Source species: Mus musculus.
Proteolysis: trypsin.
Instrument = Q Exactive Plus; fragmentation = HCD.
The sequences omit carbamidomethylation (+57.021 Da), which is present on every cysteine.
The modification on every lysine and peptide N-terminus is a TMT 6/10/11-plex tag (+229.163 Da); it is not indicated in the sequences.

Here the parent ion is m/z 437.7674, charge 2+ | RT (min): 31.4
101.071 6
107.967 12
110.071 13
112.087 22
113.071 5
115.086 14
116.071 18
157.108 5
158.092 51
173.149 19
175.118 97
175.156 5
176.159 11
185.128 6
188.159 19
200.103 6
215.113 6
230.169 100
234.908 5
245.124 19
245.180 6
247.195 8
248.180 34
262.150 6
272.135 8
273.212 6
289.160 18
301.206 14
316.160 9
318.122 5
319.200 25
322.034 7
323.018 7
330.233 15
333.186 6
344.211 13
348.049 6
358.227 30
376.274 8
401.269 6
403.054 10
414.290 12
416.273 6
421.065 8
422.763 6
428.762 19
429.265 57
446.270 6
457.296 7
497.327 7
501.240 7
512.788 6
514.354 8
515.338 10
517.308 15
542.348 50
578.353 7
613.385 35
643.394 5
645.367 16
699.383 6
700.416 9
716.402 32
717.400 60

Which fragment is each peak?
175.118 is y1, 262.150 is y2, 333.186 is y3, 446.270 is y4, 517.308 is y5, 301.206 is b1, 358.227 is b2, 429.265 is b3, 542.348 is b4, 613.385 is b5, 700.416 is b6, 157.108 is y1-H2O, 158.092 is y1-NH3, 245.124 is y2-NH3, 316.160 is y3-NH3, 273.212 is a1, 330.233 is a2, 401.269 is a3, 514.354 is a4, 428.762 is prec-H2O++, 185.128 is int AI, 112.087 is immonium R-NH3, 230.169 is intact tag

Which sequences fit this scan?
AGAIASR [strong] / AGALASR [very weak]